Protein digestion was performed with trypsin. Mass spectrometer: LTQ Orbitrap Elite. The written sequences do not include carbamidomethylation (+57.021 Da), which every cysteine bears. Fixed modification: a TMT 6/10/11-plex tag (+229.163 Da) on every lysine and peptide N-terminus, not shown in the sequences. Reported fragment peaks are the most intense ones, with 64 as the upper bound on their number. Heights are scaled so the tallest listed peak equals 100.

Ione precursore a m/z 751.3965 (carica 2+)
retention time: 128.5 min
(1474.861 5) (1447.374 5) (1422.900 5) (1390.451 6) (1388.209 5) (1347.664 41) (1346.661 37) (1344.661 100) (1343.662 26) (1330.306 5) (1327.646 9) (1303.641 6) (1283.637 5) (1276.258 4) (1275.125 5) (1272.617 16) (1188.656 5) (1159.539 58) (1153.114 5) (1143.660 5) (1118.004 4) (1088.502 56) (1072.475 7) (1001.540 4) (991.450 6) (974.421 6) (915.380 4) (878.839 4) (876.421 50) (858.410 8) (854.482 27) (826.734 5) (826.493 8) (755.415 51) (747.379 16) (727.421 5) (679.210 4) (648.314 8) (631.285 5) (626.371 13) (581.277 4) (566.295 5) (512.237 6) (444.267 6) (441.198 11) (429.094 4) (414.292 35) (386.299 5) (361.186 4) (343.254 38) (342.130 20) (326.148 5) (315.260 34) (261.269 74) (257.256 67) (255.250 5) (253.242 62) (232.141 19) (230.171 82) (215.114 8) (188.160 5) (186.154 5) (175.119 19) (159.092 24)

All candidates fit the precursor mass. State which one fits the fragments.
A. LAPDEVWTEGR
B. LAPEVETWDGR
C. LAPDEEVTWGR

A

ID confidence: 99%
Peak annotations:
W immonium 159.092
y1 175.119
y2-NH3 215.114
whole tag 230.171
y2 232.141
a1 315.260
int. PDE 342.130
b1 343.254
y3 361.186
a2 386.299
b2 414.292
int. PDEV 441.198
b4 626.371
y5-NH3 631.285
y5 648.314
a5 727.421
y6 747.379
b5 755.415
a6 826.493
b6 854.482
y7-H2O 858.410
y7 876.421
y8-NH3 974.421
y8 991.450
y9 1088.502
y10 1159.539